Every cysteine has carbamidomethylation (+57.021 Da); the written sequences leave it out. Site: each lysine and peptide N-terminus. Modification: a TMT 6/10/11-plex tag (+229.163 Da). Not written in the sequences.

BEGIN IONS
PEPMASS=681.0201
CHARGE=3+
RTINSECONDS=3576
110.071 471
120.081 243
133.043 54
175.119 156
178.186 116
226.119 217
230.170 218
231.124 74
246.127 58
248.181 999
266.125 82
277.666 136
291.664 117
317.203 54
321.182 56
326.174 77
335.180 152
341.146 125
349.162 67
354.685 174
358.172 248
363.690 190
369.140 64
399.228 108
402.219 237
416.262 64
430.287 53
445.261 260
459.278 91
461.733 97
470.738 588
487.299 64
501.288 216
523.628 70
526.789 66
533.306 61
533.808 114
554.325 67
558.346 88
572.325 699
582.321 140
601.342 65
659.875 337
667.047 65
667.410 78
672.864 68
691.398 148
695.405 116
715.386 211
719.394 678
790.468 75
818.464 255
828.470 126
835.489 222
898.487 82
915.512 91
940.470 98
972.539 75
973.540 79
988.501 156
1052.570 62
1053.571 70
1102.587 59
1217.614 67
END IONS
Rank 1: SQHSGVDICINNAGLAR - 0.99
Mods: only the fixed ones
Theoretical neutral mass: 2040.0374 Da
Precursor mass error: +0.5 ppm
Bond coverage: 13 of 16
Protein match: Dehydrogenase/reductase SDR family member 11 (DHRS11, Q6UWP2)
Species: Homo sapiens
Residues whose order the peaks leave open: V6-D7, G14-A16
Peak assignments: 110.07 [H immonium], 133.04 [C(cam) immonium], 175.12 [y1], 230.17 [intact tag], 291.66 [b3^2], 317.20 [b1], 326.17 [b4-18^2], 335.18 [b4^2], 354.69 [b5-18^2], 363.69 [b5^2], 416.26 [y4], 445.26 [b2], 461.73 [b7-18^2], 470.74 [b7^2], 487.30 [y5], 554.33 [a3], 582.32 [b3], 601.34 [y6], 715.39 [y7], 828.47 [y8], 940.47 [b7], 988.50 [y9]

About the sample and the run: Material from Homo sapiens was analysed. Proteolysis: trypsin. The spectra come from Q Exactive, and fragmentation was by HCD.